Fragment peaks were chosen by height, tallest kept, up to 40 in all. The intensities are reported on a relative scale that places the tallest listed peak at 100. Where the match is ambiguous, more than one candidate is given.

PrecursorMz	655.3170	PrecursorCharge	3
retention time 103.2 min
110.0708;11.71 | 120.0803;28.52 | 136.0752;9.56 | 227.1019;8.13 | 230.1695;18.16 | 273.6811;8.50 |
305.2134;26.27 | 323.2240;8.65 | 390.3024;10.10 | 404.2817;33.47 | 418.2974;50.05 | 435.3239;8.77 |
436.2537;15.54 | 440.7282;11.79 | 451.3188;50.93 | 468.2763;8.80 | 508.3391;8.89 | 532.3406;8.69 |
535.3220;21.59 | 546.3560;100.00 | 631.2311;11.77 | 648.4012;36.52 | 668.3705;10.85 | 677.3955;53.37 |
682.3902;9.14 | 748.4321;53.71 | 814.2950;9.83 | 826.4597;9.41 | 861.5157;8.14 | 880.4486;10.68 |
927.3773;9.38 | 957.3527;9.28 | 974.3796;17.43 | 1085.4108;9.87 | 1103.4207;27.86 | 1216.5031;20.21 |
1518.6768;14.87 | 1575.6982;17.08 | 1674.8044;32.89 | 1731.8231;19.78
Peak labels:
  546.36 b(2)
  748.43 b(4)
  677.40 b(3)
  418.30 b(1)
  1674.80 b(12)
  120.08 immonium F
  1103.42 y(10)
  305.21 intact tag
  1216.50 y(11)
  1731.82 b(13)
  974.38 y(9)
  631.23 y(6)
  390.30 a(1)
  1085.41 y(10)-H2O
  957.35 y(9)-NH3
  861.52 b(5)
Top candidate: [TMTpro]-LQMAIENTQGFDGVD, carrying a sodium ion in place of a proton (+21.982 Da) at an undetermined site (prob. 90%)
Source protein: E3 ubiquitin-protein ligase NEDD4 (Nedd4, P46935)
Location: 873-887
Neutral mass: 1962.929 Da

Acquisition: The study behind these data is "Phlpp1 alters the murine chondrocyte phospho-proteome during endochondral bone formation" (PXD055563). Origin (species): Mus musculus. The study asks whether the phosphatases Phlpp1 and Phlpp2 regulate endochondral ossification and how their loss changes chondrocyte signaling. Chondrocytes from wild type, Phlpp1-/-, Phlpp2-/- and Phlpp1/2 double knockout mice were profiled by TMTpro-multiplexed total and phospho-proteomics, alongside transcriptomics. Sample details: material: chondrocytes; extract: total protein (unenriched); fraction: 11. Proteins were proteolysed with trypsin. Analysis was carried out on Orbitrap Fusion Lumos.